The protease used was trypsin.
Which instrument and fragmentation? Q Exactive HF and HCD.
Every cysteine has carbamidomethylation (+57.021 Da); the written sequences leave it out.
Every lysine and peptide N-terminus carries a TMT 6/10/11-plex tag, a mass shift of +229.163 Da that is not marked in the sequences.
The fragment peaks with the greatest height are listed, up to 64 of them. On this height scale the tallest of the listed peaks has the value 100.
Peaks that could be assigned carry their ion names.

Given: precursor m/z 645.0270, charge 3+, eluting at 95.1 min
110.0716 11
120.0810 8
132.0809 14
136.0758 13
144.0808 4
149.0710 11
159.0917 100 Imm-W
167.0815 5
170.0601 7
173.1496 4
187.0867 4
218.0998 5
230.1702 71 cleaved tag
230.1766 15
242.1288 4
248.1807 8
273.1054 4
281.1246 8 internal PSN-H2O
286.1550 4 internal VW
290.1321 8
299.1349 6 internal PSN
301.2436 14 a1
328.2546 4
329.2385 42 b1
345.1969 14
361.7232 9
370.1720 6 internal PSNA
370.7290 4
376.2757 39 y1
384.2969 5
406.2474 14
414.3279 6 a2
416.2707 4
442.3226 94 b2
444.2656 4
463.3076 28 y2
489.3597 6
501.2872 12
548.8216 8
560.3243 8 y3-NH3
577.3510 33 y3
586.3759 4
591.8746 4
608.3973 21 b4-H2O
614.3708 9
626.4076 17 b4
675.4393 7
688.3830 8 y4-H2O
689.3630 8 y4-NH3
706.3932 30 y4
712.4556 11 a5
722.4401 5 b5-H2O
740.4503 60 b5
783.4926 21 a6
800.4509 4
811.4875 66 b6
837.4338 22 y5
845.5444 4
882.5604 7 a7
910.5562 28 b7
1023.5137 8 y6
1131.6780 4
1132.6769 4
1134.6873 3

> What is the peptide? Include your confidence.
VLPSNAVWMENSK (confident)